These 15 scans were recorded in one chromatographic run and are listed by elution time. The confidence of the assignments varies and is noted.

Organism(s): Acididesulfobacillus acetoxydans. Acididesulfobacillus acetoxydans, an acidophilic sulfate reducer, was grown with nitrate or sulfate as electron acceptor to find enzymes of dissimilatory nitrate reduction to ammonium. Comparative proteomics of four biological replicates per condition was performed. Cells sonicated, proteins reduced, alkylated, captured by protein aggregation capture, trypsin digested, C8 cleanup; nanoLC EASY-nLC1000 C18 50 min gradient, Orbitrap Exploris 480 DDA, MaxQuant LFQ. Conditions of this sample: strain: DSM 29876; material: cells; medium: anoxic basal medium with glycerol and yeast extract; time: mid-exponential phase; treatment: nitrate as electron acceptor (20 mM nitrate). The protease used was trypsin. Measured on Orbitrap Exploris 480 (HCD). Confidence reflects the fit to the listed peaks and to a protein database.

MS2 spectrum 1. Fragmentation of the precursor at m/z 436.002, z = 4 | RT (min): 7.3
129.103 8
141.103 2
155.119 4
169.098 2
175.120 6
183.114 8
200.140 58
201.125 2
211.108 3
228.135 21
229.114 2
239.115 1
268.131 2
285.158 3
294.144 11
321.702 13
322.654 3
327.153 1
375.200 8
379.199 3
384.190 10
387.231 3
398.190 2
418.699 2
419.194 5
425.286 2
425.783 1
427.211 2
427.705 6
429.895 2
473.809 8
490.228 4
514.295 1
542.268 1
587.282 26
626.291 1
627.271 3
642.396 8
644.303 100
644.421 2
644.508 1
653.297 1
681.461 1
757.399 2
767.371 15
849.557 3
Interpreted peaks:
y9++	473.81
y1-H2O	129.10
y8	849.56
y8++	425.29
b8++	398.19
y6	681.46
b6++	327.15
b6	653.30
b2	239.12
Best match: THTANQAAPPAPKPIVK
Match probability: 90%
Calculated mass: 1739.9683 Da
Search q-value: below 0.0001
Taxon: Acididesulfobacillus acetoxydans
Measured neutral mass: 1739.979 Da
Further peaks fit a co-eluting peptide: NLGPDAER, charge 2, m/z 436.22; its peaks: y1 175.12, b2 228.14, b3 285.16, y3 375.20, y4 490.23, y5 587.28, y6 644.30

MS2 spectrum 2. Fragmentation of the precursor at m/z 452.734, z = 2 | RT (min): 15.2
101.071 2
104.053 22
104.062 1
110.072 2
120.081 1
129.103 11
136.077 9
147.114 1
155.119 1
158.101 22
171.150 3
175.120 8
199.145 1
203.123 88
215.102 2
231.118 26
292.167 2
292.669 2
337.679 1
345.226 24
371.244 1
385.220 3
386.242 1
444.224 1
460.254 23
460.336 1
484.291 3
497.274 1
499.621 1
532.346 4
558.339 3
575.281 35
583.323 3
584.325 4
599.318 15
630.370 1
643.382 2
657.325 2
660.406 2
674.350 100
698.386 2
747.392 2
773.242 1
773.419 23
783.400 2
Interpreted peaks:
y6	674.35
a2	203.12
y5	575.28
b2	231.12
y3	345.23
y7	773.42
y4	460.25
immonium M	104.05
y1	175.12
int. VV-CO	171.15
y6-NH3	657.33
int. VD	215.10
int. VV	199.15
y6++	337.68
precursor-NH3++	444.22
Best match: MVVDDGLR
Match probability: 99%
Calculated mass: 903.4484 Da
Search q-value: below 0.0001
Taxon: Acididesulfobacillus acetoxydans
Measured neutral mass: 903.453 Da
Further peaks fit a co-eluting peptide: RIDVDVQTGKVK, charge 3, m/z 453.27; its peaks: y1 147.11, b3 385.22, b4 484.29, y5 532.35, b5 599.32, y6 660.41, b6 698.39

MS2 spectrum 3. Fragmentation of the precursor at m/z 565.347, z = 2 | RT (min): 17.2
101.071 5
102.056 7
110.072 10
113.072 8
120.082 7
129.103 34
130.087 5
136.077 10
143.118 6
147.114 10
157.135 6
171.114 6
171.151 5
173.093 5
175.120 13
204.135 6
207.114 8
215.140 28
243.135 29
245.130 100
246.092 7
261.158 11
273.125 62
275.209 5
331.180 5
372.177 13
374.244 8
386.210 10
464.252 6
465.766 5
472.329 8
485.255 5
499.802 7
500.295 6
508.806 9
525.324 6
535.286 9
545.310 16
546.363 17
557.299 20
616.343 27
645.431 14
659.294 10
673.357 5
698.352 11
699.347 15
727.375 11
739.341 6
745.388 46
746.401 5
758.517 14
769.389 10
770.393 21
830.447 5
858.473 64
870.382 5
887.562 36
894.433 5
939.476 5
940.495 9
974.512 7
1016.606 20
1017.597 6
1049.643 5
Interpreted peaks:
y8	887.56
y1-H2O	129.10
b2	243.14
a2	215.14
y9	1016.61
y5	546.36
y6	645.43
y7	758.52
b3	372.18
y1	147.11
y9++	508.81
immonium E	102.06
y9-H2O++	499.80
y9-NH3++	500.30
y2	275.21
y1-NH3	130.09
Best match: IEELVSALKK
Match probability: 99%
Calculated mass: 1128.6754 Da
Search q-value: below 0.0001
Taxon: Acididesulfobacillus acetoxydans
Measured neutral mass: 1128.679 Da
Further peaks fit a co-eluting peptide: GMGLAYATSTR, charge 2, m/z 564.28; its peaks: y1 175.12, b3 246.09, y4 464.25, y5 535.29, y6 698.35, y7 769.39

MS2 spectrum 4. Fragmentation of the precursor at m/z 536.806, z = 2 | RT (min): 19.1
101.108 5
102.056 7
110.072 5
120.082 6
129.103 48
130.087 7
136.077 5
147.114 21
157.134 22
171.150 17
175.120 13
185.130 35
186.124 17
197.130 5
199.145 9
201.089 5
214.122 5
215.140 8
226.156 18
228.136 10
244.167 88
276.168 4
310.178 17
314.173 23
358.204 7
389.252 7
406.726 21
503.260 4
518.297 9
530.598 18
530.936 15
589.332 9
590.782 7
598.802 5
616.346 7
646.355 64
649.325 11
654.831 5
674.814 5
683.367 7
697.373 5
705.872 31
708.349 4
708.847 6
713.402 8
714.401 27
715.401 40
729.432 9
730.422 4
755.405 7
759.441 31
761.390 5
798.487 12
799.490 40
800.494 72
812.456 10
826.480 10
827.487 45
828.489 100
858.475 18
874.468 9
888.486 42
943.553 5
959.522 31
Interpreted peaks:
y6	646.36
y8	888.49
b2	185.13
y7	759.44
y9	959.52
b3	314.17
a2	157.13
y1	175.12
y4	518.30
y5	589.33
immonium E	102.06
y3	389.25
y2	276.17
Best match: IAELGAEITR
Match probability: 99%
Calculated mass: 1071.5924 Da
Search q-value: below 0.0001
Taxon: Acididesulfobacillus acetoxydans
Measured neutral mass: 1071.597 Da
Further peaks fit a co-eluting peptide: NVEIIDNVR, charge 2, m/z 536.30; its peaks: b2 214.12, y4 503.26, y5 616.35, y6 729.43, y7 858.48

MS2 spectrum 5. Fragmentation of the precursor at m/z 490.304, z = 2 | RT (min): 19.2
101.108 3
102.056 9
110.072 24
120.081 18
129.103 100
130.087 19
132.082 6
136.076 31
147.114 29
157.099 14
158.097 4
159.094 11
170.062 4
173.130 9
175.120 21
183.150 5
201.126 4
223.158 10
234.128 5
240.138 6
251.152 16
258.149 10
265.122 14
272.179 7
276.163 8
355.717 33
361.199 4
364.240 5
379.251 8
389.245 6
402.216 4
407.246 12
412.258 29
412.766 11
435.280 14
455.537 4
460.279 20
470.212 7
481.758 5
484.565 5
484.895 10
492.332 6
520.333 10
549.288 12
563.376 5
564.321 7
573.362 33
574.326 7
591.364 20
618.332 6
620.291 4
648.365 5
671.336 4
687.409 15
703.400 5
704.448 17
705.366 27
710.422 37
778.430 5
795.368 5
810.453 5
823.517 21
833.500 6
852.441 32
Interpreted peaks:
a2	129.10
y6	710.42
y6++	355.72
y5	573.36
y1	147.11
y7++	412.26
immonium H	110.07
y7	823.52
y4	460.28
b6	591.36
y1-NH3	130.09
b7	704.45
int. LH	251.15
b2	157.10
b4	407.25
int. LH-CO	223.16
b5	520.33
y2-H2O	258.15
immonium E	102.06
a4	379.25
a5	492.33
b8	833.50
y3	389.25
int. LHL	364.24
immonium K	101.11
Best match: GVLHLALEK
Match probability: 99%
Calculated mass: 978.5862 Da
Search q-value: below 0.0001
Taxon: Acididesulfobacillus acetoxydans
Measured neutral mass: 978.593 Da

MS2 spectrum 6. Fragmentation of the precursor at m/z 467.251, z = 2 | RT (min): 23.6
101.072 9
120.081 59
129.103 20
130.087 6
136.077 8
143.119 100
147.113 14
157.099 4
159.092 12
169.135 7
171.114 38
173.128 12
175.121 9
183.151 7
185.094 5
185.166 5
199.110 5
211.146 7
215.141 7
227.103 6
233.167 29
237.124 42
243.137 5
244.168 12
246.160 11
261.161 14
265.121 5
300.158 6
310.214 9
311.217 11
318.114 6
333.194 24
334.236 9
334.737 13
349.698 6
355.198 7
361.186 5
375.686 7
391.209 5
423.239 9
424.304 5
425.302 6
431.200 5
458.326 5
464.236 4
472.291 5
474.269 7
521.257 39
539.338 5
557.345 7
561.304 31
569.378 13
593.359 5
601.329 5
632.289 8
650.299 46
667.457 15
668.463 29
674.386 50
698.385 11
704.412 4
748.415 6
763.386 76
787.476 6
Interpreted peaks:
a2	143.12
y6	763.39
y5	650.30
y4	521.26
b2	171.11
y2	333.19
y1-H2O	129.10
y1	147.11
immonium W	159.09
y5-H2O	632.29
int. EGM	318.11
int. IEG	300.16
y1-NH3	130.09
int. IEGM	431.20
y3	464.24
Best match: AVIEGMWK
Match probability: 99%
Calculated mass: 932.4790 Da
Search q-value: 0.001
Taxon: Acididesulfobacillus acetoxydans
Measured neutral mass: 932.487 Da
Further peaks fit a co-eluting peptide: FLISEAVR, charge 2, m/z 467.77; its peaks: y1 175.12, b2 261.16, y4 474.27, y5 561.30, y6 674.39, y7 787.48

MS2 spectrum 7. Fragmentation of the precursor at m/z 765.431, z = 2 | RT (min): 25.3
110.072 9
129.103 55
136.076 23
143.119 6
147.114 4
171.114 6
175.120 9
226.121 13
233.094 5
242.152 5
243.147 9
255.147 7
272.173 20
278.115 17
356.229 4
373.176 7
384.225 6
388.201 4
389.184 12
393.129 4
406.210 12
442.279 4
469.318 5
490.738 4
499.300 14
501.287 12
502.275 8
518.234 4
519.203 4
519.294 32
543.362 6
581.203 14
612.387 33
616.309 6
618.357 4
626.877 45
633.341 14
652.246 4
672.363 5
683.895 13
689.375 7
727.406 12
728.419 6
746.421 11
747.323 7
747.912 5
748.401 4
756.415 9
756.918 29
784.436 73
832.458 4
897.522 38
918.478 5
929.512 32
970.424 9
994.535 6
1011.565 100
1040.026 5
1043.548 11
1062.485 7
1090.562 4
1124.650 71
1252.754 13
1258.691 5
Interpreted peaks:
y10	1011.57
y8	784.44
y11	1124.65
y12++	626.88
y9	897.52
y6	612.39
b4	519.29
precursor-NH3++	756.92
immonium Y	136.08
y2	272.17
b2	278.12
b5	633.34
y5	499.30
y13++	683.90
y12	1252.75
b3	406.21
b4-H2O	501.29
b3-NH3	389.18
y7	727.41
b6	746.42
int. NK	243.15
y1	175.12
b4-NH3	502.28
y2-NH3	255.15
int. LG	171.11
int. LG-CO	143.12
b5-NH3	616.31
b6-H2O	728.42
y10-NH3	994.54
b12	1258.69
int. KLNL	469.32
b8	918.48
y4	442.28
int. NKL	356.23
y12-NH3++	618.36
b3-H2O	388.20
Best match: YNKLNLGDIGGIPR
Match probability: 99%
Calculated mass: 1528.8362 Da
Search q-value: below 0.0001
Taxon: Acididesulfobacillus acetoxydans
Measured neutral mass: 1528.847 Da
Further peaks fit a co-eluting peptide: SDLGLNPSSDGVVIR, charge 2, m/z 764.91; its peaks: b4 373.18, y5 543.36, y8 832.46, y9 929.51, y10 1043.55

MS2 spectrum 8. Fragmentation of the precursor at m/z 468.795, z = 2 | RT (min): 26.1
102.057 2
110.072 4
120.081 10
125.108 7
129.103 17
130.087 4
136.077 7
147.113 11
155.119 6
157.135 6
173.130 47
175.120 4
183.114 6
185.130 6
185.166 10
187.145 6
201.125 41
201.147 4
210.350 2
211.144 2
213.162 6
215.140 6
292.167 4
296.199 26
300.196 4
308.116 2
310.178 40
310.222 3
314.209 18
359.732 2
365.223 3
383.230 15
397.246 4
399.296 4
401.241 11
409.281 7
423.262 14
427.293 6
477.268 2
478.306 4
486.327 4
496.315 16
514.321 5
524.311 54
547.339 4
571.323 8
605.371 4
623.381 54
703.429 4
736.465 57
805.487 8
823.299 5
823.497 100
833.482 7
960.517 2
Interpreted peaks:
y7	823.50
y6	736.47
y4	524.31
y5	623.38
a2	173.13
b2	201.13
y2	310.18
b3-H2O	296.20
b3	314.21
y1-H2O	129.10
b5-H2O	496.32
y3	423.26
y1	147.11
int. SLVT	401.24
int. LV-CO	185.17
y7-H2O	805.49
immonium Y	136.08
b2-H2O	183.11
int. TI	215.14
int. TI-CO	187.15
int. LVTI	427.29
int. LV	213.16
b5	514.32
y1-NH3	130.09
int. SLV	300.20
y2-H2O	292.17
y5-H2O	605.37
y6-H2O++	359.73
Best match: LSLVTIYK
Match probability: 99%
Calculated mass: 935.5692 Da
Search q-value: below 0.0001
Taxon: Acididesulfobacillus acetoxydans
Measured neutral mass: 935.575 Da

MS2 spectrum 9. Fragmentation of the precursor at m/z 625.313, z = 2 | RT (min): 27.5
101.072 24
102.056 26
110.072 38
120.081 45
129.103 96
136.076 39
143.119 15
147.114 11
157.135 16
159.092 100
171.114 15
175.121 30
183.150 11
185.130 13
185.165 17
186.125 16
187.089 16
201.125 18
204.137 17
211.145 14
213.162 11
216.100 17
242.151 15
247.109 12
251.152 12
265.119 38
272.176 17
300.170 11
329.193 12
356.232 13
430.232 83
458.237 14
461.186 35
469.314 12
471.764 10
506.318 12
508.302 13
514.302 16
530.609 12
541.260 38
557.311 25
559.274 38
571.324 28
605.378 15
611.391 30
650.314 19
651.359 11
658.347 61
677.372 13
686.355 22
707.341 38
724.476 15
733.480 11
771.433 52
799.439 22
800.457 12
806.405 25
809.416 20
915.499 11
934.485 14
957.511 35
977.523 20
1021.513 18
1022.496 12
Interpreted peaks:
immonium W	159.09
y1-H2O	129.10
y4	430.23
y6	658.35
y7	771.43
immonium Y	136.08
a2	265.12
y5	559.27
y8	957.51
b3-H2O	461.19
a1	102.06
y2	204.14
y2-H2O	186.13
y1	147.11
Best match: EYWLVEPEGK
Match probability: 99%
Calculated mass: 1248.6027 Da
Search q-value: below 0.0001
Taxon: Acididesulfobacillus acetoxydans
Measured neutral mass: 1248.611 Da
Further peaks fit a co-eluting peptide: NKLLAALQSQVGPYDAGK, charge 3, m/z 625.02; its peaks: b3 356.23, b4 469.31, b6 611.39, y7 707.34, b7 724.48

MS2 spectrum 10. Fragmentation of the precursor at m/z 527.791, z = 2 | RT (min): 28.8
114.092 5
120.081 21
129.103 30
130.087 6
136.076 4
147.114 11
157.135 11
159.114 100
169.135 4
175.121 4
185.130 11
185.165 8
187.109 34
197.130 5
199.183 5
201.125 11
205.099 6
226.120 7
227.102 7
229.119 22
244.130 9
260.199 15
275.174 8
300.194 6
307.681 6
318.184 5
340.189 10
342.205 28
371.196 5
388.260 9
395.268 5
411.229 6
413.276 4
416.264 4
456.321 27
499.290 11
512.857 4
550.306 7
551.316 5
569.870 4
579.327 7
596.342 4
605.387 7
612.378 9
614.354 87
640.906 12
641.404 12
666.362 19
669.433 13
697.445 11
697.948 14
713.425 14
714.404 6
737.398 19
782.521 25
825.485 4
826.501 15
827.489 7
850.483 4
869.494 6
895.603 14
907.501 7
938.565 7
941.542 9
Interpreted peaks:
immonium F	120.08
y7	737.40
y6	666.36
y9	907.50
y5	579.33
b2	205.10
b3	318.18
y4	416.26
y1	175.12
immonium Y	136.08
y8	850.48
Best match: FGLASYIAGR
Match probability: 90%
Calculated mass: 1053.5607 Da
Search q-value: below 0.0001
Taxon: Acididesulfobacillus acetoxydans
Measured neutral mass: 1053.567 Da
Further peaks fit a co-eluting peptide: SVLAADKIINVPVLK, charge 3, m/z 527.33; its peaks: y1 147.11, b2 187.11, y2 260.20, b3 300.19, y4 456.32, y6 669.43, y7 782.52, y8 895.60

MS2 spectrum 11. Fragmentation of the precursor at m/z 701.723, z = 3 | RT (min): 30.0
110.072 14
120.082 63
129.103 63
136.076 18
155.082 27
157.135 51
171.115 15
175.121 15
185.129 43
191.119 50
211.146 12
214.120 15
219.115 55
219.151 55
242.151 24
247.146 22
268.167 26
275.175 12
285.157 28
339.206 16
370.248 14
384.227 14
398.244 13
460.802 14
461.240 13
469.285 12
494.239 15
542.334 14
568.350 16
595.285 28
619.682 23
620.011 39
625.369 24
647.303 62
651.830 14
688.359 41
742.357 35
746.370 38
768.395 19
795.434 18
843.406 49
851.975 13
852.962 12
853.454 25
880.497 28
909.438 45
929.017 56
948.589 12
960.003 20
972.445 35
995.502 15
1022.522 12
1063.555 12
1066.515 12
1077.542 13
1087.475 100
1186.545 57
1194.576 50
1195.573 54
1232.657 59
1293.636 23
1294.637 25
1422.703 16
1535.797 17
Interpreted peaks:
y1-H2O	129.10
immonium F	120.08
y7	647.30
y12	1232.66
y19++	929.02
a2	219.15
y9	909.44
y19+++ 13C	620.01
y8	746.37
y18++	880.50
int. PGL	268.17
y19+++	619.68
b2	247.15
y16++	795.43
immonium Y	136.08
int. PGLA	339.21
int. SAKP	384.23
y17++	851.98
y5	461.24
y10	1022.52
y3	275.18
Best match: VFPGLASAKPLIYVGEGEGAK
Match probability: 99%
Calculated mass: 2102.1412 Da
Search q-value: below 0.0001
Taxon: Acididesulfobacillus acetoxydans
Measured neutral mass: 2102.147 Da
Further peaks fit a co-eluting peptide: LAGGVAVIQVGAATETEMKEK, charge 3, m/z 701.38; its peaks: b2 185.13, b3 242.15, b5 398.24, b7 568.35, y9 1066.52, y11 1194.58, y12 1293.64

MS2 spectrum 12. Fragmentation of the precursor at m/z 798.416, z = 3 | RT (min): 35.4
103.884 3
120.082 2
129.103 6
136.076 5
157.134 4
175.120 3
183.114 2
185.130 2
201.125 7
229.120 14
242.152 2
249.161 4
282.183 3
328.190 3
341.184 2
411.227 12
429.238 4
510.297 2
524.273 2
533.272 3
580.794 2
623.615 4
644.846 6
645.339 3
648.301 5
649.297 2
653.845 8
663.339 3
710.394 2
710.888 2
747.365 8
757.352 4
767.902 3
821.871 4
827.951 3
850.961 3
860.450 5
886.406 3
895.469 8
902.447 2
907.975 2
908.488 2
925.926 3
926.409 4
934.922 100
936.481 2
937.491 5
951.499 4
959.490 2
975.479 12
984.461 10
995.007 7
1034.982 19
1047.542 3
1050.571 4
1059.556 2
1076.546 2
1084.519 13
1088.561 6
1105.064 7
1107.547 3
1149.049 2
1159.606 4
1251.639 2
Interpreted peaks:
y17++	995.01
y19++	1105.06
immonium Y	136.08
a2	157.13
y16++	951.50
y1	175.12
y8	1047.54
y14++	850.96
y10++	645.34
b2	185.13
y15++	907.98
y8++	524.27
y18++	1076.55
immonium F	120.08
b3	242.15
Best match: ALGYSSNGQILELFDDRPEIR
Match probability: 90%
Calculated mass: 2392.2023 Da
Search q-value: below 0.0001
Taxon: Acididesulfobacillus acetoxydans
Measured neutral mass: 2392.226 Da
Further peaks fit a co-eluting peptide: YISDRFLPDKAIDLVDEAASR, charge 3, m/z 798.75; its peaks: y5 533.27, y6 648.30, y7 747.37, y8 860.45, y9 975.48, y11 1159.61

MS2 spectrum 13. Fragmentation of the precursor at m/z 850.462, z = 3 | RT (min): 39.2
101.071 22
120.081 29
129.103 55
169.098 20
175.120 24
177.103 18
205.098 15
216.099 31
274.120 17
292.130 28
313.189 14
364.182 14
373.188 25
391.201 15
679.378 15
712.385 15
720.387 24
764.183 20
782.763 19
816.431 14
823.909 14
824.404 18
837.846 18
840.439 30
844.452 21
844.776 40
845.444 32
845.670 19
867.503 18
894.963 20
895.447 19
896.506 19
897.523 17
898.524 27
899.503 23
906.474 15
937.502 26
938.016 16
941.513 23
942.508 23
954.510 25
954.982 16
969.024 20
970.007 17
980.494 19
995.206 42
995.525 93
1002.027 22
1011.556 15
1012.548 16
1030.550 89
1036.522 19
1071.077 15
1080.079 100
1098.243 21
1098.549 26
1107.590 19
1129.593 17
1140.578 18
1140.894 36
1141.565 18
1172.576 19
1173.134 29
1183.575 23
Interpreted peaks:
y20++	1080.08
y19++	1030.55
precursor-NH3+++	844.78
immonium F	120.08
y22++	1173.13
b3	292.13
y17++	937.50
b4-H2O	373.19
y1	175.12
immonium Q	101.07
precursor-H2O+++	844.45
a2	177.10
b3-H2O	274.12
y20-H2O++	1071.08
b2	205.10
b4	391.20
y9	906.47
Best match: GFSVVADEIRKLAEQSSQSTAGIR
Match probability: 90%
Calculated mass: 2548.3245 Da
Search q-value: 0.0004
Taxon: Acididesulfobacillus acetoxydans
Measured neutral mass: 2548.364 Da

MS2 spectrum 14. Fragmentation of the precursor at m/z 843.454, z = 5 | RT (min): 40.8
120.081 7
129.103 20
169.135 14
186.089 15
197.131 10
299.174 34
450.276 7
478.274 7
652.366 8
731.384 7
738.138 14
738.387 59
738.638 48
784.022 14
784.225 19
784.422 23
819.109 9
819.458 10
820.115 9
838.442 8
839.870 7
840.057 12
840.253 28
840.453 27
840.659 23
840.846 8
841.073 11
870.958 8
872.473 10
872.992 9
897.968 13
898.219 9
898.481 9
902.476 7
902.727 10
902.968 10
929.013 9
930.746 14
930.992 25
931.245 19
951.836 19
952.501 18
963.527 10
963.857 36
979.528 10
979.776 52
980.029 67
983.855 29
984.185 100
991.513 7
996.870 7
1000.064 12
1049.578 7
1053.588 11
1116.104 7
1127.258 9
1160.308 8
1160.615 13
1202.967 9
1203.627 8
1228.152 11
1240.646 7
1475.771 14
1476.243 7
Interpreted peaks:
b3	299.17
y28+++	983.86
precursor-NH3^5 13C	840.25
precursor-NH3^5 13C2	840.45
precursor-NH3^5 13C3	840.66
b2	186.09
y18++	1000.06
precursor-NH3^5	840.06
y22++	1228.15
y15++	872.47
y16++	929.01
y22+++	819.11
b17-H2O++	870.96
b5-NH3	478.27
b28-H2O++	1476.24
y19++	1049.58
Best match: QGLPVLQVDWKPPAGGDPEMVAALEKLETVRDKVEAGNR
Match probability: 60%
Could also be: anything else (40%)
Measured neutral mass: 4212.234 Da

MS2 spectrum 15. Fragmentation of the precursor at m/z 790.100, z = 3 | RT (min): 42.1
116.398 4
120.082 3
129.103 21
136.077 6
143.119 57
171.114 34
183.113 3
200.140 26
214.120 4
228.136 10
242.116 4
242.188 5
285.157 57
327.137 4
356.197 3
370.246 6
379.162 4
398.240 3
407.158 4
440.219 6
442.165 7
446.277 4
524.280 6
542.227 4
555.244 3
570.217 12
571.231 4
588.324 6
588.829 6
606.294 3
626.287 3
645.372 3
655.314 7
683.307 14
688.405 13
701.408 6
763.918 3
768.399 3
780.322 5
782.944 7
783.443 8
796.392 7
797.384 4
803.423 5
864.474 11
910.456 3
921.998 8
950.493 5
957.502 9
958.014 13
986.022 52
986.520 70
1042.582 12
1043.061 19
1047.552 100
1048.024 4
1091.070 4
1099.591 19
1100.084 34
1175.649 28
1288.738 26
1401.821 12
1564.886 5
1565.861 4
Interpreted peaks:
y9	1047.55
y17++ 13C	986.52
a2	143.12
b3	285.16
y17++	986.02
y19++ 13C	1100.08
b2	171.11
y10	1175.65
y11	1288.74
int. NL-CO	200.14
y19++	1099.59
y6	688.41
y12	1401.82
y18++	1042.58
y14++	864.47
int. NL	228.14
y16++	957.50
y13++ 13C	783.44
y15++	922.00
y13++	782.94
int. DYY	442.17
y10++ 13C	588.83
immonium Y	136.08
a4	370.25
y10++	588.32
int. YYI	440.22
y12++	701.41
y9++	524.28
y8	950.49
y13	1564.89
int. LK	242.19
y7	803.42
y4	446.28
int. YY	327.14
y19-NH3++	1091.07
int. VN	214.12
b14	1565.86
int. GADY	407.16
immonium F	120.08
int. NLGA	356.20
b4	398.24
int. DYYI	555.24
Best match: AVNLGADYYILKPFDLETLGR
Match probability: 99%
Calculated mass: 2367.2474 Da
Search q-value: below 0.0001
Taxon: Acididesulfobacillus acetoxydans
Measured neutral mass: 2367.278 Da